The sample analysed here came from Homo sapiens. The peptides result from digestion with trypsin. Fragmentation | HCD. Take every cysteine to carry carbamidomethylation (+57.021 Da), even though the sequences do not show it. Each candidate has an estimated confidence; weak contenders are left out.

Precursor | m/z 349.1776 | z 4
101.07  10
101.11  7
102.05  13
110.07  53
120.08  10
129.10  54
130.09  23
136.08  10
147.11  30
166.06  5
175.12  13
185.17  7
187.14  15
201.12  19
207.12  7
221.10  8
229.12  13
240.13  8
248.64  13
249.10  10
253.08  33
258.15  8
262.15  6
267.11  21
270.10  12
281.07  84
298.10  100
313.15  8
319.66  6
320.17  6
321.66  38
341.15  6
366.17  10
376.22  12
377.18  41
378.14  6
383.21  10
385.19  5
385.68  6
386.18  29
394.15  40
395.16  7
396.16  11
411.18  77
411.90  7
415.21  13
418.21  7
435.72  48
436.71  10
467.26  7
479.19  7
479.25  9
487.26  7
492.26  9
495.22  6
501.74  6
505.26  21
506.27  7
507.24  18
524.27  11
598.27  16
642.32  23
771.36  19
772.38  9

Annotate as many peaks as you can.
| m/z | ion |
|---|---|
| 101.07 | imm. Q |
| 101.11 | imm. K |
| 102.05 | imm. E |
| 110.07 | imm. H |
| 129.10 | y1-H2O |
| 130.09 | y1-NH3 |
| 147.11 | y1 |
| 201.12 | VE-CO internal |
| 229.12 | VE internal |
| 249.10 | EH-H2O internal |
| 258.15 | y2-NH3 |
| 267.11 | EH internal |
| 270.10 | a2 |
| 298.10 | b2 |
| 313.15 | y5-NH3++ |
| 321.66 | y5++ |
| 376.22 | y3 |
| 377.18 | y6-H2O++ |
| 386.18 | y6++ |
| 411.18 | b3 |
| 411.90 | y10+++ |
| 435.72 | y7++ |
| 487.26 | y4-H2O |
| 492.26 | y8++ |
| 495.22 | VEHE internal |
| 505.26 | y4 |
| 524.27 | b4 |
| 642.32 | y5 |
| 771.36 | y6 |

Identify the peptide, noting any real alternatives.
CHLLVEHETQK
Chance of being right: 99%

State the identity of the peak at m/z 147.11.
At m/z 147.11: y1, corresponding to the last residue (K), charge 1+.

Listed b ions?
b2, b3 and b4.

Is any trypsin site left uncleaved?
It has none.

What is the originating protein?
Serine/threonine-protein kinase 10 (STK10, O94804), residues 888 to 898; number of other genes with the same peptide: 1.